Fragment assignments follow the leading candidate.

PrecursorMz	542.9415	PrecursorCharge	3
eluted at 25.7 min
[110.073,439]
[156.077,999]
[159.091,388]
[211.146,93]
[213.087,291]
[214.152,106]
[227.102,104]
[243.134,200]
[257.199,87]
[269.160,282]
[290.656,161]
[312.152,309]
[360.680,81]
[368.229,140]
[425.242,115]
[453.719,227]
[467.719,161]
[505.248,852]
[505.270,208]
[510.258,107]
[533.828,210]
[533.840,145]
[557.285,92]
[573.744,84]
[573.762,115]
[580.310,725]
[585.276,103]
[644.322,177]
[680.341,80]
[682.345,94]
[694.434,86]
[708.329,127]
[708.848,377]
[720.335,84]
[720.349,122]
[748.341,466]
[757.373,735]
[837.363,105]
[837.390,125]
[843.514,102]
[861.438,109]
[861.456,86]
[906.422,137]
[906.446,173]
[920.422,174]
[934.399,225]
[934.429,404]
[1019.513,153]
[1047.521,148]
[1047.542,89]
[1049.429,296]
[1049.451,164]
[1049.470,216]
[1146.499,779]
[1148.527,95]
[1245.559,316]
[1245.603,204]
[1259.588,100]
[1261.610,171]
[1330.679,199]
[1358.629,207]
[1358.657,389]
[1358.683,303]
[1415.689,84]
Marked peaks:
156.077,y1
269.160,y2
368.229,y3
580.310,y5
290.656,y5(2+)
644.322,y10(2+)
708.848,y11(2+)
757.373,y12(2+)
505.248,y12(3+)
211.146,b2
861.438,b7
1047.521,b8
1259.588,b10
1358.657,b11
748.341,y12-H2O(2+)
680.341,b6-H2O
1019.513,a8
1330.679,a11
312.152,internal-PDV
425.242,internal-PDVI
585.276,internal-PEMRA
110.073,Imm-H
159.091,Imm-W
Suggested sequence: LPEMRAYWPDVIH (99%)
Elemental formula: C76H111N19O19S
Calculated mass: 1625.8024 Da
Precursor error: +0.1 ppm
Bonds covered: 8 of 12
Protein match: Ribonuclease T2 (RNASET2, O00584)
Position in protein: 90-102
Organism: Homo sapiens
Stretches of unproven order: M4-Y7, P9-D10

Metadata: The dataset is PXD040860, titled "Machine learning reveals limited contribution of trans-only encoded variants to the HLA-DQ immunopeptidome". Taxonomy: Homo sapiens. Digestion: none; peptides measured without protease treatment. Run on TripleTOF 5600.